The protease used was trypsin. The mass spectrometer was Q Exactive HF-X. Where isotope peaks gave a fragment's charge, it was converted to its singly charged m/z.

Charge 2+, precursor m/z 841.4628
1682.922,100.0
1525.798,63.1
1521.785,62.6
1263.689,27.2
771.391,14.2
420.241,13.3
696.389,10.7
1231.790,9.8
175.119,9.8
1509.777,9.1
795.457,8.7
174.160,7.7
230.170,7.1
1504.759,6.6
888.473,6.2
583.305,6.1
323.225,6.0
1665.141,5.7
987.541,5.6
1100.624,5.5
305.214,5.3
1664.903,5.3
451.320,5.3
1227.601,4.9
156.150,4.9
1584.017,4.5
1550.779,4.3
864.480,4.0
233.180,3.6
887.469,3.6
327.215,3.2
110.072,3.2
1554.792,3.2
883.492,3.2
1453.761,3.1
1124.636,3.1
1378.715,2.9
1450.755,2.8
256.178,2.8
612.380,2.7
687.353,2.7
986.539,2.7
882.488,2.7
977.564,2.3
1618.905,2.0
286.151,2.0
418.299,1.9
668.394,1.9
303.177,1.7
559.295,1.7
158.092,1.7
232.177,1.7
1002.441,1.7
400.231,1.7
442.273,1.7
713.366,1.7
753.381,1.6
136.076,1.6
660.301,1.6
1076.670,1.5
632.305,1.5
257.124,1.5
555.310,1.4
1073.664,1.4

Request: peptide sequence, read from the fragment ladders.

The precursor m/z of 841.4628 at charge 2+ translates to a neutral mass of 1680.911 Da.

y series, read from the C-terminus, starting from water plus a proton (19.018):
y1 175.119: +156.101 = R
y2 303.177: +128.058 = Q
y4 559.295: +256.118 = tentatively Q + Q
y5 687.353: +128.058 = Q
y7 887.469: +200.116 = a gap that may be L/I + S, or T + V (this step gives no order)
y8 986.539: +99.070 = V
Subtract the last y ion from the whole peptide (MH+): 695.38 = a gap of unknown composition

b ladder (N-terminus first), start = proton (1.007):
b1 420.241: +419.234 = D with the terminal +304.21
b2 583.305: +163.064 = Y
b3 696.389: +113.084 = L/I
b4 795.457: +99.068 = V
b5 882.488: +87.031 = S

b 882.488 plus y 687.353 differs from the neutral mass plus two protons by 113.08 = L/I

Putting the steps together: (tmtpro)-DYLVSLQ[256.118 Da]QR. This is not a full sequence. Each L may be isoleucine.

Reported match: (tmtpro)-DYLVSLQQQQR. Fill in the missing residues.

256.118 Da is QQ, whose residues add up to 256.117.
Total: 1680.912 Da calculated, 1680.911 Da from the precursor.

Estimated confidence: confident, 99%
Fragment ions: 136.076 is immonium Y, 158.092 is y1-17, 175.119 is y1, 286.151 is y2-17, 303.177 is y2, 305.214 is whole tag, 420.241 is b1, 555.310 is a2, 559.295 is y4, 583.305 is b2, 668.394 is a3, 687.353 is y5, 696.389 is b3, 795.457 is b4, 864.480 is b5-18, 882.488 is b5, 887.469 is y7, 977.564 is b6-18, 986.539 is y8